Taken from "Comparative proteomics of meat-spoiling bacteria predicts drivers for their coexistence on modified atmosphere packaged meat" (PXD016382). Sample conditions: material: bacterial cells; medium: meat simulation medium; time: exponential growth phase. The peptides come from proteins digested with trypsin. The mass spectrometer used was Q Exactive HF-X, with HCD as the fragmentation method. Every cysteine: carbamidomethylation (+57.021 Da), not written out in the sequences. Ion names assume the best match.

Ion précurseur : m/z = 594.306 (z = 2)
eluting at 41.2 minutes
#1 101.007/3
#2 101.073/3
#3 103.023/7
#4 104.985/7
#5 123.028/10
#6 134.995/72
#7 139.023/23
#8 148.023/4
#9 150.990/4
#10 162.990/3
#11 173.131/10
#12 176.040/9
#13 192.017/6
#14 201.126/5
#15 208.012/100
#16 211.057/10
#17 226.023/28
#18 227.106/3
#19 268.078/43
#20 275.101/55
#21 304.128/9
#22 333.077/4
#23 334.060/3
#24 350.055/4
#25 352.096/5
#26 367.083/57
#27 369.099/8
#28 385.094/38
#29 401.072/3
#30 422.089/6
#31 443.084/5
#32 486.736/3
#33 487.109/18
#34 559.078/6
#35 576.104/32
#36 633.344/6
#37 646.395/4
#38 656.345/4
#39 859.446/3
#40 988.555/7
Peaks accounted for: none made
Sequence: EEAEQLLAER, low
Neutral mass: 1186.597 Da